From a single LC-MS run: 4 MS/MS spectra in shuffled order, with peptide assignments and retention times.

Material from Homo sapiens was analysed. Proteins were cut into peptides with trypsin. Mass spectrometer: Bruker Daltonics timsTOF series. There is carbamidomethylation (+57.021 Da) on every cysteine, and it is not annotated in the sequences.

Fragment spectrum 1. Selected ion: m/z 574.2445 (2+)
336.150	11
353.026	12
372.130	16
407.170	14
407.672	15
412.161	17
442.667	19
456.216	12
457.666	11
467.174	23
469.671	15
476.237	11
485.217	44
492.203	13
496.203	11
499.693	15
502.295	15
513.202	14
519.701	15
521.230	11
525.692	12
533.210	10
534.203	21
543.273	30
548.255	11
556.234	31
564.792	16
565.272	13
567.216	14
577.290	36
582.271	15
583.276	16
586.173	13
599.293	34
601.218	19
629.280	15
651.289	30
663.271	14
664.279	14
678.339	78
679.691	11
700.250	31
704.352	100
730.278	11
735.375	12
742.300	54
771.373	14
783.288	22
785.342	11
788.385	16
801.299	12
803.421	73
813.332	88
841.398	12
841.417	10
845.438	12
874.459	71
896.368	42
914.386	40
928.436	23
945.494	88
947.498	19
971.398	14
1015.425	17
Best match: LPCNPCATTN (good)
Fragment ions:
ion	m/z
internal PCN	372.130
b4	485.217
b5	582.271
y6	663.271
internal PCNPCA	700.250
b6	742.300
a7	785.342
b7	813.332
b8-H2O	896.368
b8	914.386
b9	1015.425
Retention time: 15.0 min

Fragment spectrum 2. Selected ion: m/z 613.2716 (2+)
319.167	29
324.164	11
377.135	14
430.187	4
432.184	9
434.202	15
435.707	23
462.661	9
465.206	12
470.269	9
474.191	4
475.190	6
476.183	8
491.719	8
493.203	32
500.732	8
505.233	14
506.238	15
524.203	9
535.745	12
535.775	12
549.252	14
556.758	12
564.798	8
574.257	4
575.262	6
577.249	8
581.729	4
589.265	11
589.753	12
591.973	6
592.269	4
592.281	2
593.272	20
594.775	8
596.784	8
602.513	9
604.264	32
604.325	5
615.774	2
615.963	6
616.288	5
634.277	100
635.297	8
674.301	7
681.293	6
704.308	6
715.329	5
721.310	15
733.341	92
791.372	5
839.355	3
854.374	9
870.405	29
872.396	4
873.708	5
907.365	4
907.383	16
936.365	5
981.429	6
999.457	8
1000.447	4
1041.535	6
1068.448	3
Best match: [+26.0157]-EAEHVEADSGR (good)
Fragment ions:
ion	m/z
y3	319.167
y4	434.202
y8^2	435.707
a4	465.206
b4-H2O	475.190
y9-NH3^2	491.719
b4	493.203
y5	505.233
y10^2	535.745
b5-H2O	574.257
b5	592.269
parent-H2O^2	604.264
y6	634.277
y7-H2O	715.329
b6	721.310
y7	733.341
y8	870.405
b8	907.383
y9-H2O	981.429
y9	999.457
Retention time: 8.6 min

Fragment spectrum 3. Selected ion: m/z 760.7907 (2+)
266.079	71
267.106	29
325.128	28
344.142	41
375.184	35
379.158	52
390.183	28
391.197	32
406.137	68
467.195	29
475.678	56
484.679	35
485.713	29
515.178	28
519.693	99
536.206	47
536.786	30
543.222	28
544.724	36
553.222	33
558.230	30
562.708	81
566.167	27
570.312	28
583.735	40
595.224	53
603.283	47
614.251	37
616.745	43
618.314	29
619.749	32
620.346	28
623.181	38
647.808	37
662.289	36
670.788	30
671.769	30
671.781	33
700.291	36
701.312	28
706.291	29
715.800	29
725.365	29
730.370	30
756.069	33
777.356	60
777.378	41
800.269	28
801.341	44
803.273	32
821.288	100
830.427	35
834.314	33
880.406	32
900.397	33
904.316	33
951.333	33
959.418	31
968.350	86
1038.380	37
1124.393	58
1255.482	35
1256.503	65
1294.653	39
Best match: TGSCCGPTFSSLSC (firm)
Fragment ions:
ion	m/z
y2	266.079
internal SSLS	375.184
y3	379.158
b4	406.137
y5	553.222
b5	566.167
b6	623.181
y6	700.291
y7	801.341
b8-H2O	803.273
b8	821.288
b9	968.350
b11-H2O	1124.393
b12	1255.482
Retention time: 20.6 min

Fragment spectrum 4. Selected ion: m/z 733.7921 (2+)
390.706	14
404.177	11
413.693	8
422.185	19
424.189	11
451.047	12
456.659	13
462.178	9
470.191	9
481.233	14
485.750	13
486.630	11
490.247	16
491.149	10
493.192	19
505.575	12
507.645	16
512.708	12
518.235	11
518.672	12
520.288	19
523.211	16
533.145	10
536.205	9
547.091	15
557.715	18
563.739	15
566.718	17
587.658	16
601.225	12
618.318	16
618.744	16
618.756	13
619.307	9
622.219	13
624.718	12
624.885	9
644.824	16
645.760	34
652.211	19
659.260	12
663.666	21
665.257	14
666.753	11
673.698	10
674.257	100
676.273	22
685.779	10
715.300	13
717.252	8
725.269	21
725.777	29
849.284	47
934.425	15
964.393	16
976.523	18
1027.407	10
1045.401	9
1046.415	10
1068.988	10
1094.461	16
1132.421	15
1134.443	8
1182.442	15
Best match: DPCCCRPVSSTQ (firm)
Fragment ions:
ion	m/z
y4-H2O	404.177
y4	422.185
b8^2	523.211
b4	533.145
b9-H2O^2	557.715
b9^2	566.718
b10-H2O^2	601.225
y6	618.318
y10-H2O^2	618.744
y11^2	676.273
parent-NH3^2	725.269
b6	849.284
y8	934.425
b8-H2O	1027.407
b8	1045.401
y9	1094.461
b9	1132.421
Retention time: 11.4 min